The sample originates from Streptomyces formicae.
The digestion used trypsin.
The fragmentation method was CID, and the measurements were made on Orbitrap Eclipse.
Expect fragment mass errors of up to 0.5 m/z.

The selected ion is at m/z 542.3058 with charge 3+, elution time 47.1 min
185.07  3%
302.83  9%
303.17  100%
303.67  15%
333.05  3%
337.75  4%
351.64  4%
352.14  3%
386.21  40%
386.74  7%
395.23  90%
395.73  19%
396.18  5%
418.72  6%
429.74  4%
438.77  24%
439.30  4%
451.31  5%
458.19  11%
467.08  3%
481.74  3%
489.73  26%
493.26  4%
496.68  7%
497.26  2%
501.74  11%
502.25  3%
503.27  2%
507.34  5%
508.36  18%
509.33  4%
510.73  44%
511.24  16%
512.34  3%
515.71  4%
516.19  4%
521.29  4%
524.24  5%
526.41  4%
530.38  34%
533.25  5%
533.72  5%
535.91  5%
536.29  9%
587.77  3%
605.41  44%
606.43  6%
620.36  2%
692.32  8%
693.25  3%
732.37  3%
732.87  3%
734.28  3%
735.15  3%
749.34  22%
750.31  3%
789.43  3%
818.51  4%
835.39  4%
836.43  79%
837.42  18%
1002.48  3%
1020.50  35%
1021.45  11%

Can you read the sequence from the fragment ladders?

Precursor: m/z 542.3058; charge: 3+; neutral mass: 1623.896 Da.

The y series is read from the C-terminus and starts from water plus a proton (19.018):
y1 451.31: +432.29 = K(+304.21)
y2 508.36: +57.05 = G
y3 605.41: +97.05 = P
y4 692.32: +86.91 = S
y5 789.43: +97.11 = P
Mass difference, last y ion to MH+: 835.47 = a gap that could be K(+304.21) + V, after taking off the terminal +304.21

Here is the b series, read from the N-terminus and starting from a proton (1.007):
b2 521.29: +520.28 = a gap that could be D + T, or E + S, after taking off the terminal +304.21
b3 620.36: +99.07 = V
b4 749.34: +128.98 = E
b5 836.43: +87.09 = S
b7 1020.50: +184.07 = a gap that could be A + L/I, or P + S
Taking water and the last b ion from MH+ leaves 586.39 = an unresolved gap

So far the sequence reads {520.28}VESPSPGK(tmtpro), with masses in place of the unread parts.

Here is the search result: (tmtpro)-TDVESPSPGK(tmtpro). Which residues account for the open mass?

The gap of 520.28 is (tmtpro)-TD, calculated 520.282.
Calculated mass 1623.896 Da; observed 1623.896 Da.

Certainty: 0.99
Annotated peaks: 303.17 (y3++), 386.21 (y5-H2O++), 395.23 (y5++), 418.72 (b5++), 438.77 (y6++), 451.31 (y1), 458.19 (b6-H2O++), 493.26 (a2), 501.74 (b7-H2O++), 508.36 (y2), 509.33 (y2 isotope), 510.73 (b7++), 521.29 (b2), 536.29 (prec-H2O+++), 587.77 (b9++), 605.41 (y3), 606.43 (y3 isotope), 620.36 (b3), 692.32 (y4), 693.25 (y4 isotope), 749.34 (b4), 750.31 (b4 isotope), 789.43 (y5), 836.43 (b5), 837.42 (b5 isotope), 1002.48 (b7-H2O), 1020.50 (b7), 1021.45 (b7 isotope)